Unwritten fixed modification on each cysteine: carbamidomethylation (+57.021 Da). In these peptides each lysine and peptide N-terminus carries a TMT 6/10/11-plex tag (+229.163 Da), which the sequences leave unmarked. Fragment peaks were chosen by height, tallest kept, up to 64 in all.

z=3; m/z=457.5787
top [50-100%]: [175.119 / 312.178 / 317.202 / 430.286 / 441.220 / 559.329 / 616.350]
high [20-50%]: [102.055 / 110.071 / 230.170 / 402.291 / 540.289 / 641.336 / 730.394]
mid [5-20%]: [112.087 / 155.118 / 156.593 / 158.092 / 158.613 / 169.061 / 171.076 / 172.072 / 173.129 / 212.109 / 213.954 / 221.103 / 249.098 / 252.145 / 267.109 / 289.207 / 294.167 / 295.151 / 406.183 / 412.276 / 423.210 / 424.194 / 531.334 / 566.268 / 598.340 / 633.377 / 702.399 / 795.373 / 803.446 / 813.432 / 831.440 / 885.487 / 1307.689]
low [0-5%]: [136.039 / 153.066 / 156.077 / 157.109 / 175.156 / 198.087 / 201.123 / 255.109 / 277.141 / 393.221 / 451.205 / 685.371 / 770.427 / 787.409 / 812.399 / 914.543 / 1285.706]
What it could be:
#1 SLEGNTVEHR [99%]
Modifications: only the fixed ones | Monoisotopic mass: 1369.7153 Da | Intensity explained: 87% | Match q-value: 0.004 | Organism: Homo sapiens | Cleavage: one end was not made by the enzyme | Order taken from the database: none
Assigned peaks:
y2: 312.178
y3: 441.220
b2: 430.286
y1: 175.119
b4: 616.350
b3: 559.329
b1: 317.202
y4: 540.289
b5: 730.394
imm(E): 102.055
a2: 402.291
y5: 641.336
imm(H): 110.071
intact tag: 230.170
y3-H2O: 423.210
internal TV-CO: 173.129
a5: 702.399
b6-H2O: 813.432
y2-NH3: 295.151
a3: 531.334
internal EH-H2O: 249.098
b6: 831.440
internal EH: 267.109
b4-H2O: 598.340
y1-NH3: 158.092
y2(2+): 156.593
a1: 289.207
y3-H2O(2+): 212.109
internal GN: 172.072
y2-H2O: 294.167
y3-NH3: 424.194
a6: 803.446
b2-H2O: 412.276
imm(R-NH3): 112.087
y7-NH3: 795.373
y7: 812.399
y1-H2O: 157.109
internal TV: 201.123

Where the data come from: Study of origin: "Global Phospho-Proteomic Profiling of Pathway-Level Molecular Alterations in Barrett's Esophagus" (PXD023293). The origin of the sample is Homo sapiens. Recorded for this sample: material: esophageal biopsy; multiplexed: Barrett's esophagus, paired adjacent normal and non-Barrett's control biopsies. Protein digestion was performed with trypsin. The measurements were made on Q Exactive HF-X. Fragment m/z values are singly charged equivalents where a charge could be assigned, and as recorded otherwise.